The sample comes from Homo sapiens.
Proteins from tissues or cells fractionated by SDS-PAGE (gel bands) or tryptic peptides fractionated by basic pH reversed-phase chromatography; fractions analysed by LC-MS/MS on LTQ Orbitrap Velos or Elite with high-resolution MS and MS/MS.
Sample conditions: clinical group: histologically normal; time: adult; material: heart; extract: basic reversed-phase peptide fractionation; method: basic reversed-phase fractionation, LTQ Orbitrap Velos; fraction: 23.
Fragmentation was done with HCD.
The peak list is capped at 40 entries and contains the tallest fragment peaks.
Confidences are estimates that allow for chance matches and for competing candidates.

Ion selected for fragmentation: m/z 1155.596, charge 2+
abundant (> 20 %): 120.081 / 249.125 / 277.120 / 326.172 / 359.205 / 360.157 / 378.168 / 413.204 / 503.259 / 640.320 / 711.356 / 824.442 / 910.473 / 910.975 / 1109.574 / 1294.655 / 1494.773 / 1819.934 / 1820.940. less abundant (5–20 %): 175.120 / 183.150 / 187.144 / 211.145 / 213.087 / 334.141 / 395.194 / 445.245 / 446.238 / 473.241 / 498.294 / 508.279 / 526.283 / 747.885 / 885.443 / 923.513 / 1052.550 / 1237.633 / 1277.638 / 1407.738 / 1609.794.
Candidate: FETLPLDSIGQGEVLAHGSPSR [secure, 99%]
Mods: none; Monoisotopic mass: 2309.1652 Da; Matched intensity: 93%; Observed mass: 2309.177 Da
Marked peaks: {"175.120": "y1", "359.205": "y3", "446.238": "y4", "503.259": "y5", "640.320": "y6", "711.356": "y7", "824.442": "y8", "923.513": "y9", "1052.550": "y10", "1109.574": "y11", "1237.633": "y12", "1294.655": "y13", "1407.738": "y14", "1494.773": "y15", "747.885": "y15++", "1609.794": "y16", "1819.934": "y18", "910.473": "y18++", "277.120": "b2", "378.168": "b3", "1277.638": "y13-NH3", "360.157": "b3-H2O", "473.241": "b4-H2O", "885.443": "b8-H2O", "249.125": "a2", "183.150": "internal LP-CO", "211.145": "internal LP", "326.172": "internal PLD", "413.204": "internal PLDS", "120.081": "immonium F", "910.975": "y18++ isotope", "1820.940": "y18 isotope"}